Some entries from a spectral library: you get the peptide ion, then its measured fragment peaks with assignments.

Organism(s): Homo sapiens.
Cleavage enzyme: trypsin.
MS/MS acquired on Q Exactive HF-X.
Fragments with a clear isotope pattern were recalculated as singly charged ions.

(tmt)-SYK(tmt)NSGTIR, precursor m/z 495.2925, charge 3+
110.072 7
112.087 4 R-NH3 immonium
115.087 5
116.071 4
136.076 6 Y immonium
155.126 3
158.093 9 y1-NH3
173.150 4
175.119 46 y1
188.160 4
230.171 43 cleaved tag
240.098 4
248.182 3
271.176 3 y2-NH3
317.204 4 b1
505.256 4
533.305 3 y5
620.283 4
837.526 6 b3
951.569 6 b4
1010.604 3 a5
1038.604 3 b5
1067.626 3 a6
1095.623 18 b6
1099.582 4
1152.639 5
1168.676 31 a7
1169.614 15
1173.636 6
1174.630 11
1178.661 7 b7-H2O
1196.671 21 b7
1254.703 11
1284.721 4
1293.693 4
1309.722 17
1326.742 69
1329.750 36
1465.855 4
1483.866 100 prec
Assignment confidence: 0.99

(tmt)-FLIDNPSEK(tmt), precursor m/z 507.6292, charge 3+
120.081 31 F immonium
136.076 12
157.098 12 internal PS-CO
175.119 28
185.093 8 internal PS
230.171 82 cleaved tag
265.083 10
343.255 13
349.244 17 a1
375.236 10
376.276 65 y1
377.239 68 b1
452.226 11
458.257 12
462.329 14 a2
471.315 40
487.312 30 y2-H2O
490.324 100 b2
505.319 58 y2
545.289 22
574.342 14 y3-H2O
584.398 21
592.352 78 y3
596.316 9
602.336 13
603.408 29 b3
664.363 8
689.405 41 y4
692.358 13
718.435 82 b4
731.407 10
769.394 9
787.457 8
832.477 27 b5
857.426 9
859.433 12
1014.551 32
1061.678 9
1108.678 9
1118.700 11
Assignment confidence: 0.99

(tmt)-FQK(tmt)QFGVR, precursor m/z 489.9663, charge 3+
102.055 10
110.072 34
115.087 5
116.071 5
120.081 14 F immonium
133.043 10
136.076 11
158.093 9 y1-NH3
170.121 5
173.150 6
175.120 35 y1
186.154 6
188.160 6
214.685 5
227.103 6
230.171 100 cleaved tag
248.182 10
330.271 5
349.245 5 a1
367.230 18
376.277 24
377.240 12 b1
448.277 15
473.330 30
517.298 7
608.308 25
625.316 7
862.558 9 b3
962.623 6 a4
982.574 11
990.617 12 b4
1128.734 7
1153.632 14
1158.645 10
1194.708 14 b6
1238.722 6
1265.782 6
1295.740 6
1309.758 17
1312.766 47
Assignment confidence: 0.98

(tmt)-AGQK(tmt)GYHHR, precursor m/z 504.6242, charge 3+
110.071 68 H immonium
112.087 7 R-NH3 immonium
120.081 5
149.045 9
158.093 8 y1-NH3
167.056 15
175.119 62 y1
203.118 5
215.816 14
230.171 41 cleaved tag
252.146 8
262.152 6
273.213 6 a1
275.125 6
295.152 11 y2-NH3
299.062 21
301.059 17
312.178 8 y2
344.977 7
418.996 12
450.788 13 b5++
1035.638 34 a6
1045.572 8
1063.632 25 b6
1172.697 44 a7
1197.606 23
1200.693 27 b7
1201.630 10
1202.625 15
1211.663 9 y8
1216.604 7
1282.696 8
1309.761 7
1337.714 13
1339.719 14
1354.736 97
1357.745 47
1451.827 9
1494.834 16
1511.860 100 prec
Assignment confidence: 0.99